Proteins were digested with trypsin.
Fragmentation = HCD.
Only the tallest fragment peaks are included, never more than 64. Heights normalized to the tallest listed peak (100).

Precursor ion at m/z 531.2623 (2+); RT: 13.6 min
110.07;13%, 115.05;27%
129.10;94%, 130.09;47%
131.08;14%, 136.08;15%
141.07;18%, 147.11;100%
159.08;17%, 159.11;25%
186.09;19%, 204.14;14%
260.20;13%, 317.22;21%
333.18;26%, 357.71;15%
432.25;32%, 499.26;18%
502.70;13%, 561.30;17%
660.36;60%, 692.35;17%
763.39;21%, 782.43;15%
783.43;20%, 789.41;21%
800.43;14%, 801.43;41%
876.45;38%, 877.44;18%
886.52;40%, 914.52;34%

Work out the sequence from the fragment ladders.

With m/z 531.2623 and charge 2+, the precursor has a neutral mass of 1060.510 Da.

Starting from water plus a proton (19.018), the y series reads from the C-terminus:
y1 147.11: +128.09 = K
y? 333.18: +186.07 = a gap that could be W, or A + D, or E + G
y? 432.25: +99.07 = V
y? 660.36: +228.11 = a gap that could be D + L/I, or E + V, or M + P
y? 789.41: +129.05 = E
Spacing between the final y ion and MH+: 272.11 = an open gap

b ladder as read from the N-terminus, with a proton (1.007) as the base:
b? 115.05: +114.04 = perhaps N, or G + G
b? 186.09: +71.04 = A

Joining the ladders at b 186.09 and y 789.41: 87.02 = S

Together the steps give <114.04>ASE<228.11>V<186.07>K, with each open stretch written as its mass.

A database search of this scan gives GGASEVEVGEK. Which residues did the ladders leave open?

GG weighs 114.043, for the gap of 114.04.
VE weighs 228.111, for the gap of 228.11.
GE weighs 186.064, for the gap of 186.07.
Calculated mass 1060.504 Da; observed 1060.510 Da.

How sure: 99%
Peak identities: 147.11 -> y1, 333.18 -> y3, 432.25 -> y4, 660.36 -> y6, 789.41 -> y7, 115.05 -> b2, 186.09 -> b3, 129.10 -> y1-H2O, 130.09 -> y1-NH3